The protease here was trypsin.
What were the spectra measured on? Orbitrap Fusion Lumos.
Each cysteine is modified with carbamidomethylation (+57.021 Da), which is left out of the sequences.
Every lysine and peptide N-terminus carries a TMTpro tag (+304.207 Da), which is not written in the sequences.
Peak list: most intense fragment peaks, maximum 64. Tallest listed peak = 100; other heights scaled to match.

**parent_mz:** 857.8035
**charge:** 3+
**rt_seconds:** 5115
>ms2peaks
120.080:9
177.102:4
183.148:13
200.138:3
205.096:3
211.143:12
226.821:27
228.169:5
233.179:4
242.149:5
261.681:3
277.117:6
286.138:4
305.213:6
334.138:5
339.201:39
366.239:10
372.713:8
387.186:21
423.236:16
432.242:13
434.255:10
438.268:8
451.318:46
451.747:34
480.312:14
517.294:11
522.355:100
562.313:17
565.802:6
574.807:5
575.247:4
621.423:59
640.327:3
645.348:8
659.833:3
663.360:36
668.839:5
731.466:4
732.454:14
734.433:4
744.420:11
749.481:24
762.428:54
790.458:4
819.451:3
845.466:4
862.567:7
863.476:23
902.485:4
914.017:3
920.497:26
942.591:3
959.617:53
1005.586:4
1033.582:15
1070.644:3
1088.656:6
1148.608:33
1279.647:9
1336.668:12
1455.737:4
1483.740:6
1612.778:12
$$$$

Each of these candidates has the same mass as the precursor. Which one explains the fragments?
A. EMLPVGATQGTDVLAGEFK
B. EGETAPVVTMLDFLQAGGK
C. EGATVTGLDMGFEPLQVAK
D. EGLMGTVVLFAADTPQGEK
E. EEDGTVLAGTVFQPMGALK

(C)
Series b and y, matched ions: 2 for A, 2 for B, 21 for C, 2 for D and 3 for E.

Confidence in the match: 99%
Identified fragments: imm. F at 120.080 | int(GF-CO) at 177.102 | int(PL-CO) at 183.148 | int(GF) at 205.096 | int(PL) at 211.143 | int(LQ) at 242.149 | y2 2+ at 261.681 | int(FE) at 277.117 | int(GLD) at 286.138 | whole tag at 305.213 | int(GFE) at 334.138 | int(PLQ) at 339.201 | int(TGLD) at 387.186 | b1 at 434.255 | int(PLQV) at 438.268 | y1 at 451.318 | y6 2+ at 480.312 | y2 at 522.355 | b3 at 562.313 | y3 at 621.423 | b4-H2O at 645.348 | b4 at 663.360 | y4-H2O at 731.466 | y4-NH3 at 732.454 | a5 at 734.433 | b5-H2O at 744.420 | y4 at 749.481 | b5 at 762.428 | b6-H2O at 845.466 | y5 at 862.567 | b6 at 863.476 | b7-H2O at 902.485 | b7 at 920.497 | y6-NH3 at 942.591 | y6 at 959.617 | a8 at 1005.586 | b8 at 1033.582 | y7-H2O at 1070.644 | y7 at 1088.656 | b9 at 1148.608 | b10 at 1279.647 | b11 at 1336.668 | a12 at 1455.737 | b12 at 1483.740 | b13 at 1612.778